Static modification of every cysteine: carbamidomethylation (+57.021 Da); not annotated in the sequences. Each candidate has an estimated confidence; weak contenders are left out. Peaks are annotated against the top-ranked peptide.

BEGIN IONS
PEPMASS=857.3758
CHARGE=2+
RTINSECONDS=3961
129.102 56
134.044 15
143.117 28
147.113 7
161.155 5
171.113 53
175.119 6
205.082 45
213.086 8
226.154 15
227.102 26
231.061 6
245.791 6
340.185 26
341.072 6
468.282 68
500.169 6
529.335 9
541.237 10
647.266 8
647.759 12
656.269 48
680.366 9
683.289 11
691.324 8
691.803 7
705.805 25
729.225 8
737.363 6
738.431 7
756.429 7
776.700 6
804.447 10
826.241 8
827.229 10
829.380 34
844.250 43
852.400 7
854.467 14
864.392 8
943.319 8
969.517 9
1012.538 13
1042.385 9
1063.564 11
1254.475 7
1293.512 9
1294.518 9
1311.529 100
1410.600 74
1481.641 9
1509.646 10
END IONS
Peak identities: b12 = 1311.529 | b13 = 1410.600 | b4 = 468.282 | internal-VA = 171.113 | b12^2 = 656.269 | y2 = 205.082 | internal-VA-28 = 143.117 | internal-PE = 227.102 | internal-PEL = 340.185 | b13^2 = 705.805 | b2 = 226.154 | y1 = 134.044 | b12-17^2 = 647.759 | b14 = 1509.646 | b10^2 = 541.237 | b12-17 = 1294.518 | b6 = 680.366 | b12-18 = 1293.512 | b12-18^2 = 647.266 | internal-PD = 213.086 | b8 = 852.400 | internal-DD = 231.061
Candidate: KPELPDGDNDDDVVAD (0.99)
Mods: none; Elemental formula: C70H108N18O32; Theoretical neutral mass: 1712.7377 Da; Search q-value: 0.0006; Species: Mus musculus; Neutral mass: 1712.737 Da; Residues the ladder does not order: K1-P2, E3-L4, P5-D6, G7-D8, N9-D10

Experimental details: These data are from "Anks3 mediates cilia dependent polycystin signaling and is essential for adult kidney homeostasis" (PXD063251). Sample from Mus musculus. Experimental condition: strain: Pkd1 flox/flox; Pax8rtTA; TetOCre; material: primary kidney cell culture; extract: anti-Anks3 immunoprecipitate, 75 kDa gel band. Digestion enzyme: trypsin. MS instrument: Q Exactive Plus.